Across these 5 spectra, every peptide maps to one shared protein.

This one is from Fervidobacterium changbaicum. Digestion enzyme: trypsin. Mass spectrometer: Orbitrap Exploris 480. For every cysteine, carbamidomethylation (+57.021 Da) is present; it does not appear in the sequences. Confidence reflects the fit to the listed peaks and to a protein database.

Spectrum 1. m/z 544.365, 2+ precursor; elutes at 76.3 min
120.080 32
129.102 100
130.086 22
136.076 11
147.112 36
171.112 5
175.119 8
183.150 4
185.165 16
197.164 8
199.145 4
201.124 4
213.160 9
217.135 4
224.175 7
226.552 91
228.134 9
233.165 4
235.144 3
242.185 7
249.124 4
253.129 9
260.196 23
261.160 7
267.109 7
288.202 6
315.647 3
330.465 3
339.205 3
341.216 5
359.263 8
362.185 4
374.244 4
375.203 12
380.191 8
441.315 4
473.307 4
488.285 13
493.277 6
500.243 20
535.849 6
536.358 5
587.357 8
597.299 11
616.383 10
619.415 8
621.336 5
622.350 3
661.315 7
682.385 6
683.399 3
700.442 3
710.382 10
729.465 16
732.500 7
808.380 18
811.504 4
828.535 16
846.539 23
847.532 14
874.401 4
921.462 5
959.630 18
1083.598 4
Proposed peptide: KLNLFLVLK
Confidence in the match: 99%
What each peak is:
imm(F): 120.080
y1-H2O: 129.102
y1-NH3: 130.086
y1: 147.112
b2-H2O: 224.175
b2: 242.185
y2: 260.196
b3-NH3: 339.205
LNL internal: 341.216
y3: 359.263
LFL internal: 374.244
NLF internal: 375.203
LNLF internal: 488.285
p-NH3(2+): 535.849
b5: 616.383
y5: 619.415
b6: 729.465
y6: 732.500
b7-NH3: 811.504
b7: 828.535
y7: 846.539
y8: 959.630

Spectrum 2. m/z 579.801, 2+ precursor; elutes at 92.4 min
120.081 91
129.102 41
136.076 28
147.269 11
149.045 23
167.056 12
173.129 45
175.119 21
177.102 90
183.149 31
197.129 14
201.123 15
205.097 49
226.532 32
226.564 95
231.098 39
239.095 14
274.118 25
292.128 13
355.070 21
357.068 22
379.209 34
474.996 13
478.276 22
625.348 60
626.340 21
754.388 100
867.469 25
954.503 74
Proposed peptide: GFSLEFVGFR
Confidence in the match: 99%
What each peak is:
imm(F): 120.081
SL-CO internal: 173.129
y1: 175.119
a2: 177.102
SL internal: 201.123
b2: 205.097
b3-H2O: 274.118
b3: 292.128
y3: 379.209
y4: 478.276
y5: 625.348
y6: 754.388
y7: 867.469
y8: 954.503

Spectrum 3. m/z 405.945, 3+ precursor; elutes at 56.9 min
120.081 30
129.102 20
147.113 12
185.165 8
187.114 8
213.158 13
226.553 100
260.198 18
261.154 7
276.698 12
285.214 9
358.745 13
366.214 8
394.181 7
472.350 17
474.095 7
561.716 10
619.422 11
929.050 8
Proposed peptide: KKLNLFLVLK
Confidence in the match: 99%
What each peak is:
imm(F): 120.081
b2(2+): 129.102
y1: 147.113
y2: 260.198
y4: 472.350
y5: 619.422

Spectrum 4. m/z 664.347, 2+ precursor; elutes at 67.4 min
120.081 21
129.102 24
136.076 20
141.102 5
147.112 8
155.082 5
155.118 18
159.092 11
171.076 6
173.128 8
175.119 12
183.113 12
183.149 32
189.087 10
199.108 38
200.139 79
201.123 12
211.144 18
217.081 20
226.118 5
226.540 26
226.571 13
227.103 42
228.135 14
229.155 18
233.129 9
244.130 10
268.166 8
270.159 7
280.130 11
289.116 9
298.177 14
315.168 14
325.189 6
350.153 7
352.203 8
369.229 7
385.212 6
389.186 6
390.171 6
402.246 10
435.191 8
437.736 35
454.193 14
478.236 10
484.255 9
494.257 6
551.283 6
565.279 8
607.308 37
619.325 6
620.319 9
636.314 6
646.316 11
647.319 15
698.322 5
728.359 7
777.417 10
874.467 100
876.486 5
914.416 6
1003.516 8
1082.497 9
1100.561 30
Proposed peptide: NLPEPGLPESFK
Confidence in the match: 99%
What each peak is:
imm(F): 120.081
y1-H2O: 129.102
y1: 147.112
a2: 200.139
b2: 228.135
PGL internal: 268.166
b3: 325.189
y8(2+): 437.736
b5: 551.283
y5: 607.308
y7: 777.417
y8: 874.467
y9: 1003.516
y10: 1100.561

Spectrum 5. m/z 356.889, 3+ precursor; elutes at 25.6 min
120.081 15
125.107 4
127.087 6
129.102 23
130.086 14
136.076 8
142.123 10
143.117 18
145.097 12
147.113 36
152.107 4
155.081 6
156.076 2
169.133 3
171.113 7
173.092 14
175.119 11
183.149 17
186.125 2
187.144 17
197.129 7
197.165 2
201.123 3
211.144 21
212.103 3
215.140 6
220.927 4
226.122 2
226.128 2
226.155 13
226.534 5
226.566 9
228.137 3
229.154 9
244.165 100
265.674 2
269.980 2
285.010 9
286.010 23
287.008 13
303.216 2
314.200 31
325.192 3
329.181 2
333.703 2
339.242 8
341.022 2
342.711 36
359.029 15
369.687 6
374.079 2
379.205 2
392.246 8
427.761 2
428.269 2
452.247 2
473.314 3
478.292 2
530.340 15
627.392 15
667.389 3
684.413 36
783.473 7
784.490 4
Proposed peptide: LTAVGPGGLKR
Confidence in the match: 99%
What each peak is:
y1: 175.119
a2: 187.144
b2-H2O: 197.129
GPG internal: 212.103
b2: 215.140
y5(2+): 265.674
y2: 303.216
y6(2+): 314.200
TAVG internal: 329.181
y7(2+): 342.711
y8(2+): 392.246
y9(2+): 427.761
y4: 473.314
y10(2+): 478.292
y5: 530.340
y6: 627.392
y7-NH3: 667.389
y7: 684.413
y8: 783.473

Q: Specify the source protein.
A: DNA-directed RNA polymerase subunit beta (rpoB, A0ABX5QTE0).

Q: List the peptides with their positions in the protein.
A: GFSLEFVGFR (64-73), KKLNLFLVLK (194-203), KLNLFLVLK (195-203), LTAVGPGGLKR (492-502), NLPEPGLPESFK (1143-1154).

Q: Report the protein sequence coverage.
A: 43 of 1182 residues; coverage 4%.